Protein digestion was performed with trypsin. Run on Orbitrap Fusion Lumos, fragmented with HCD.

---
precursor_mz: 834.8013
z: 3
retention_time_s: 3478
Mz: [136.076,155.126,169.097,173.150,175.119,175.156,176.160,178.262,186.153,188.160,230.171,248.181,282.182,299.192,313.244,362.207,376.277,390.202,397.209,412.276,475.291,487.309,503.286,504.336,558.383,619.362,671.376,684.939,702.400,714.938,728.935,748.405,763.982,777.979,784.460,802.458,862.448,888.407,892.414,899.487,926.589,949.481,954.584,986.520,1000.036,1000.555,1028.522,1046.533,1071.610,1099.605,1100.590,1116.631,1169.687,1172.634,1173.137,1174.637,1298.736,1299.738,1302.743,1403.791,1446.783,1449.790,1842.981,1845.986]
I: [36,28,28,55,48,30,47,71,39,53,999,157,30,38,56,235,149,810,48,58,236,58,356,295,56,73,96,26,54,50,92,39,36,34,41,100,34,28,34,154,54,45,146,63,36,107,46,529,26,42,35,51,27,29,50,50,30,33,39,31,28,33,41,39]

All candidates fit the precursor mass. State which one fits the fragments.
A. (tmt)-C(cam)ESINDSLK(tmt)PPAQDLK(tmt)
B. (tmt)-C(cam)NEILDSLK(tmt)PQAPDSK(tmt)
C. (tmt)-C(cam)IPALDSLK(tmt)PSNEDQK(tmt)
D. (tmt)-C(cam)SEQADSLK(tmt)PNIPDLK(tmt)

Choose C, (tmt)-C(cam)IPALDSLK(tmt)PSNEDQK(tmt).

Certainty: 99%
Marked peaks: 230.17 = tag ion, 390.20 = b1, 1046.53 = y7, 503.29 = b2, 504.34 = y2, 475.29 = a2, 362.21 = a1, 899.49 = b6, 376.28 = y1, 1000.56 = y14(2+), 802.46 = y10(2+), 671.38 = b4, 728.94 = b9(2+), 619.36 = y3, 986.52 = b7, 487.31 = y2-NH3, 558.38 = int. SLK(tmt), 702.40 = y8(2+), 397.21 = int. PALD, 1028.52 = y7-H2O, 949.48 = y6, 1099.61 = b8, 784.46 = b5, 748.41 = y4, 1000.04 = b14(2+), 862.45 = y5, 1403.79 = y8, 282.18 = int. IPA, 169.10 = int. PA, 1071.61 = a8